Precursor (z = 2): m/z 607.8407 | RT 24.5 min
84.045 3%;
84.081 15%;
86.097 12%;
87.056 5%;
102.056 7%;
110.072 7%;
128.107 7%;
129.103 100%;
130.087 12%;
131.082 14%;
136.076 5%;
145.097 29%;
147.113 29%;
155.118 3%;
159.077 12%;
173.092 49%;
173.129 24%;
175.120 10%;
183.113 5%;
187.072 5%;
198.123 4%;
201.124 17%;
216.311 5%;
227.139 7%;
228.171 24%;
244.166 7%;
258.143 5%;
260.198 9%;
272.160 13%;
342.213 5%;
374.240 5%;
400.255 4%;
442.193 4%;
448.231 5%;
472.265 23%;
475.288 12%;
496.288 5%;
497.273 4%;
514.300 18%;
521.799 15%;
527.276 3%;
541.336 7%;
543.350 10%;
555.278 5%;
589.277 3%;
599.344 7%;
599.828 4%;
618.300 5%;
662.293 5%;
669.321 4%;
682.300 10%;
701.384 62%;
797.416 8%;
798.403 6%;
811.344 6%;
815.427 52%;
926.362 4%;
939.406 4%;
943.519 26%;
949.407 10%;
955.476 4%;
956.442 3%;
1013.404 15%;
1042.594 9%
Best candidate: VTAKTAEE[Methyl]VPR (prob. 0.85)
Mods: methylation on E8; Chemical formula: C52H91N15O18; Error: +0.2 ppm; Share of listed intensity explained: 38%; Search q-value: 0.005; Observed mass: 1213.667 Da; Residues the ladder does not order: V1-T2, T5-E7, E8-V9
Ions assigned:
84.045 3% "immonium E-H2O";
84.081 15% "immonium K-NH3";
86.097 12% "n/a";
87.056 5% "n/a";
102.056 7% "immonium E";
110.072 7% "n/a";
128.107 7% "n/a";
129.103 100% "n/a";
130.087 12% "n/a";
131.082 14% "n/a";
136.076 5% "n/a";
145.097 29% "n/a";
147.113 29% "n/a";
155.118 3% "n/a";
159.077 12% "n/a";
173.092 49% "n/a";
173.129 24% "a2+";
175.120 10% "y1+";
183.113 5% "b2-H2O+";
187.072 5% "n/a";
198.123 4% "n/a";
201.124 17% "b2+";
216.311 5% "n/a";
227.139 7% "n/a";
228.171 24% "n/a";
244.166 7% "a3+";
258.143 5% "n/a";
260.198 9% "n/a";
272.160 13% "b3+";
342.213 5% "n/a";
374.240 5% "n/a";
400.255 4% "b4+";
442.193 4% "n/a";
448.231 5% "n/a";
472.265 23% "b9++";
475.288 12% "n/a";
496.288 5% "y4-H2O+";
497.273 4% "y4-NH3+";
514.300 18% "y4+";
521.799 15% "n/a";
527.276 3% "n/a";
541.336 7% "n/a";
543.350 10% "n/a";
555.278 5% "n/a";
589.277 3% "n/a";
599.344 7% "n/a";
599.828 4% "n/a";
618.300 5% "n/a";
662.293 5% "n/a";
669.321 4% "n/a";
682.300 10% "n/a";
701.384 62% "b7+";
797.416 8% "y7-H2O+";
798.403 6% "y7-NH3+";
811.344 6% "n/a";
815.427 52% "y7+";
926.362 4% "n/a";
939.406 4% "n/a";
943.519 26% "b9+";
949.407 10% "n/a";
955.476 4% "n/a";
956.442 3% "n/a";
1013.404 15% "n/a";
1042.594 9% "n/a"

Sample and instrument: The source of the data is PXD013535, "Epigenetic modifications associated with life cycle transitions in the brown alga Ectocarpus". organism=Ectocarpus siliculosus. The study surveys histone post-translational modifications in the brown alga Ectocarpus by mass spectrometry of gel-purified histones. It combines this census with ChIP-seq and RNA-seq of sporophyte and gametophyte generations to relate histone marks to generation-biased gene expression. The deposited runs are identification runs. Sample details: strain: Ec32; material: histones from isolated nuclei; extract: acid-extracted histones, SDS-PAGE gel band, protease digest. Proteolysis: trypsin. Measured on Q Exactive HF-X (HCD).